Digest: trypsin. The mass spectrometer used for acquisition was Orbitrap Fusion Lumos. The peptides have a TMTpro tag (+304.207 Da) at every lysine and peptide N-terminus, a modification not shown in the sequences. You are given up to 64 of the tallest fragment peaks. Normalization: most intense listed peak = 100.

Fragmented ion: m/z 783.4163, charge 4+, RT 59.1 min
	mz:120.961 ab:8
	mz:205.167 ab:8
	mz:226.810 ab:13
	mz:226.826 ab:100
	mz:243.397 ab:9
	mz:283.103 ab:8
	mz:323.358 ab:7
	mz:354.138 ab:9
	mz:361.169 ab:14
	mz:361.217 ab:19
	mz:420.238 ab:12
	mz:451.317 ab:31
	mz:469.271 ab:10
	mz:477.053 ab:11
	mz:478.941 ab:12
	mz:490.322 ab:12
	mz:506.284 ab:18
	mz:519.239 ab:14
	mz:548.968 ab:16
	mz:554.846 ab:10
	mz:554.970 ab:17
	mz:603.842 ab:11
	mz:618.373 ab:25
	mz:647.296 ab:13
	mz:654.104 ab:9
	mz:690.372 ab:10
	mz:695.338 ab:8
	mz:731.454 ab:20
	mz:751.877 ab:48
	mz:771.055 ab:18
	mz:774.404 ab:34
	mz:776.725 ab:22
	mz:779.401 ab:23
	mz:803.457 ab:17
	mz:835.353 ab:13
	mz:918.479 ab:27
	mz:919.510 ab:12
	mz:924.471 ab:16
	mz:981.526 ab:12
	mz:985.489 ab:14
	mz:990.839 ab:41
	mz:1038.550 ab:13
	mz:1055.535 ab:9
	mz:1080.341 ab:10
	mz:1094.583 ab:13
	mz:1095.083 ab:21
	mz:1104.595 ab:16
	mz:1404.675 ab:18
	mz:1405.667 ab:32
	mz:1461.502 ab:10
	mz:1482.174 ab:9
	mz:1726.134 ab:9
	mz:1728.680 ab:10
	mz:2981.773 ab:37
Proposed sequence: KLEEHGMTQLGENHDITLDVSR, 90%
Modified residues: only the fixed ones; Formula: C121[13C]14H222N34[15N]4O44S; Mass error: -0.4 ppm; Intensity explained: 18%; Precursor neutral mass: 3129.636 Da
Interpreted peaks: 361.22 (y3); 490.32 (b3++); 554.85 (b4++); 554.97 (b9+++); 690.37 (y6); 776.73 (b15+++); 803.46 (y7); 918.48 (y8); 981.53 (b12++); 1038.55 (b13++); 1055.54 (y9)